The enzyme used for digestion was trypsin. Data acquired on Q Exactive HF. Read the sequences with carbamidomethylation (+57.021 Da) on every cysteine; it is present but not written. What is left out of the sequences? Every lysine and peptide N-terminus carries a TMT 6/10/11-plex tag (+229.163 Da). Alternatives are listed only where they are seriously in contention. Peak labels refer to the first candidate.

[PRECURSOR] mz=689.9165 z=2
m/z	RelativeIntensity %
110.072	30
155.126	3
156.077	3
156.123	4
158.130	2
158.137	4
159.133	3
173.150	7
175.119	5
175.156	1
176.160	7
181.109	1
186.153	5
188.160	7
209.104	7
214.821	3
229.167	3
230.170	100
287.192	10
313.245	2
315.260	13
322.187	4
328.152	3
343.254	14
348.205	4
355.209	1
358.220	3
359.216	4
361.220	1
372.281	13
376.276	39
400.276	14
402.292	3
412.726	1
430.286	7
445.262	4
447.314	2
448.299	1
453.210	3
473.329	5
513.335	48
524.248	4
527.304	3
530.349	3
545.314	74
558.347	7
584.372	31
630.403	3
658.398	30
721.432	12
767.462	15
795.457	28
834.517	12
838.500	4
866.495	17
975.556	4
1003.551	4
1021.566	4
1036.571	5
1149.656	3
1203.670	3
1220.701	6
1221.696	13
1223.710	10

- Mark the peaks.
  110.072: immonium H, 181.109: HA-CO internal, 209.104: HA internal, 230.170: intact tag, 315.260: a1, 322.187: LHA internal, 343.254: b1, 361.220: y4++, 376.276: y1, 402.292: a2, 430.286: b2, 453.210: SDLH internal, 513.335: y2, 527.304: b3-H2O, 545.314: b3, 584.372: y3, 630.403: a4, 658.398: b4, 721.432: y4, 767.462: a5, 795.457: b5, 834.517: y5, 838.500: a6, 866.495: b6, 975.556: a7, 1003.551: b7, 1036.571: y7

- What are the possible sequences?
  * LSDLHAHK (99%)

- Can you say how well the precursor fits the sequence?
  Referenced to the computed m/z of 689.9140, the error is +3.6 ppm.

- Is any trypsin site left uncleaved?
  There are none.

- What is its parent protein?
  Hemoglobin subunit alpha (Hba, P01942), residues 84 to 91; number of other genes with the same peptide: 10.